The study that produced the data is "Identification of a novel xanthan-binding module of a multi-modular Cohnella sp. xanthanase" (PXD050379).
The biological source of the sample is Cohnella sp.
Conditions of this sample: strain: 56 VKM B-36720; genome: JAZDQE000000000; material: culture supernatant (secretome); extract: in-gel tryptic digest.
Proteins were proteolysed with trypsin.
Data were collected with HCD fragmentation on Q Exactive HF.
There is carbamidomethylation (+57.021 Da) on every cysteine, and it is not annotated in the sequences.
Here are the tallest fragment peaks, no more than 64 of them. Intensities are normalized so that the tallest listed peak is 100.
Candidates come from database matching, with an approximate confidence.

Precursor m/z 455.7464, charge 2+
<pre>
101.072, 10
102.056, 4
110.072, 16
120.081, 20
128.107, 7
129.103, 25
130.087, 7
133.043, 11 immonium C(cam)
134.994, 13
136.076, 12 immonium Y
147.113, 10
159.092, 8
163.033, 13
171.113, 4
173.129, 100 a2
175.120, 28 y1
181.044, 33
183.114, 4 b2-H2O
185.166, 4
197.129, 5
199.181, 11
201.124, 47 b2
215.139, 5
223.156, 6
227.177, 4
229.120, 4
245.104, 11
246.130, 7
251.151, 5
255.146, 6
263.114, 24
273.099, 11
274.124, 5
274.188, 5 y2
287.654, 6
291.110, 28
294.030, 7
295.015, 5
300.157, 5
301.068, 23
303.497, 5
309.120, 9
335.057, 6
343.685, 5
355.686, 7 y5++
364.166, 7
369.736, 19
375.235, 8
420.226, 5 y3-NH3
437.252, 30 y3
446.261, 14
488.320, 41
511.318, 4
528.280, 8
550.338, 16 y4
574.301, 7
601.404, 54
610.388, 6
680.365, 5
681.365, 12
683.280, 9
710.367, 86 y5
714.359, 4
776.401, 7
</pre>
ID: TVCLYVR (99%)
Precursor mass error: +4.4 ppm
Intensity explained: 38%
Bonds covered: 5 of 6
Observed mass: 909.478 Da
Order not fixed by the main ion series: T1-V2